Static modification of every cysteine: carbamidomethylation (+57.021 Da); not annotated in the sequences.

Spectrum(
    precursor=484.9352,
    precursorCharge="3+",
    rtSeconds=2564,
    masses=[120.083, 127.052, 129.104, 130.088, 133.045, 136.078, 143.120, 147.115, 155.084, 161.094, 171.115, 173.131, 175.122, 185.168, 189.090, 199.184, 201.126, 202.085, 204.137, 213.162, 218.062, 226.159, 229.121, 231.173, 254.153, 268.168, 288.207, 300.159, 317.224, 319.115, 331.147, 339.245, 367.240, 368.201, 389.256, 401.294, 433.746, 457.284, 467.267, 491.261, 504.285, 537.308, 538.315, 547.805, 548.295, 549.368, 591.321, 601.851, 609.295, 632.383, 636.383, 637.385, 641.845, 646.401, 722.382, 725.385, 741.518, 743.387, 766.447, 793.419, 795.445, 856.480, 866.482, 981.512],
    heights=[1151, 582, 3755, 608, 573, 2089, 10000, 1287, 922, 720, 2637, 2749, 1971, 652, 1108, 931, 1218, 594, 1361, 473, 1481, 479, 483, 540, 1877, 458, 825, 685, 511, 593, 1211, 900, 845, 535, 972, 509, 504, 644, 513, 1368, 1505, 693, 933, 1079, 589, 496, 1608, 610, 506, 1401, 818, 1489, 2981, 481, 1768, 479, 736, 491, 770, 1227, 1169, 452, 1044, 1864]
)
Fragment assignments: y1 +R = 175.122, y2 +L = 288.207, y3 +T = 389.256, y4 +D = 504.285, y5 +K = 632.383, y6 +Y = 795.445, y7 +A = 866.482, y7++ = 433.746, y8 +D = 981.512, y8++ = 491.261, y9++ +I = 547.805, y10++ +S = 591.321, y11++ +T = 641.845, b2 +GI = 171.115, b3-H2O = 254.153, a2 = 143.120, internal-TS-CO = 161.094, internal-SI-CO = 173.131, internal-TS = 189.090, internal-SI = 201.126, internal-ID = 229.121, internal-IDA = 300.159, immonium Y = 136.078
Hits:
1) GITSIDAYKDTLR, 99%
Mods: none; Explained intensity: 55%; Cleavages seen: 11 of 12; Organism: Brochothrix thermosphacta; Precursor neutral mass: 1451.784 Da; Specificity: one end was not made by the enzyme; Residues the ladder does not order: G1-I2

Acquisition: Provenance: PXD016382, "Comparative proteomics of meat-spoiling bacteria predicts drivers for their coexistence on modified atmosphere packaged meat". Enzymatic digestion was performed using trypsin. These are HCD spectra acquired on Q Exactive HF-X.